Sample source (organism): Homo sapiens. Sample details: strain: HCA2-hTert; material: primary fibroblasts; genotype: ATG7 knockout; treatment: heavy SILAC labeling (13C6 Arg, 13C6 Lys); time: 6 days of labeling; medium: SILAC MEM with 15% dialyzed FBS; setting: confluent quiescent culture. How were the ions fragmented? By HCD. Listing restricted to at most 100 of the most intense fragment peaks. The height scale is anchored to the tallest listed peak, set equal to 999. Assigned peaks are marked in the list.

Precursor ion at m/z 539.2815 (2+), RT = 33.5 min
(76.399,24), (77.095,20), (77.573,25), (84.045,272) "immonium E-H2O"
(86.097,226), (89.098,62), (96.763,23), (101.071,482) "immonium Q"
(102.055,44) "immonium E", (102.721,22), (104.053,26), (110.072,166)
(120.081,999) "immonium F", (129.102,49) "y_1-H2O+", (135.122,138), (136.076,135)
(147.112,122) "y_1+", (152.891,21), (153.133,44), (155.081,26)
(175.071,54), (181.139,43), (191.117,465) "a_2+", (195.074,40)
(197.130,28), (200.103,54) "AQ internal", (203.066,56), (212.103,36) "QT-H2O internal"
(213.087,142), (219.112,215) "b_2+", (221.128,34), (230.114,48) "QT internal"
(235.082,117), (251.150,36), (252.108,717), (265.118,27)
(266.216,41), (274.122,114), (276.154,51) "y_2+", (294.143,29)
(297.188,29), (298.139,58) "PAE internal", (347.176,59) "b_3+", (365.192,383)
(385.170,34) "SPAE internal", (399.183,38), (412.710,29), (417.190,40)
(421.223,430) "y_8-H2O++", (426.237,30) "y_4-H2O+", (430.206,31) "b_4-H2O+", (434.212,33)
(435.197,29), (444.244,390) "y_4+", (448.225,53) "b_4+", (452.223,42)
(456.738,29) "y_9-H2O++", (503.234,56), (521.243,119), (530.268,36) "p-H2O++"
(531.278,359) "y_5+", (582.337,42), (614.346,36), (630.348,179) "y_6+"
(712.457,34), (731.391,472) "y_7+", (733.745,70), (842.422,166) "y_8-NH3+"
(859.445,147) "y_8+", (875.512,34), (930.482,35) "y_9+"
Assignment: FAQTVSPAEK (99%)
Modified residues: none; Monoisotopic mass: 1076.5502 Da; Explained intensity: 61%; Bond coverage: 8 of 9; Protein's organism: Homo sapiens; Observed mass: 1076.548 Da; Order not fixed by the main ion series: P7-A8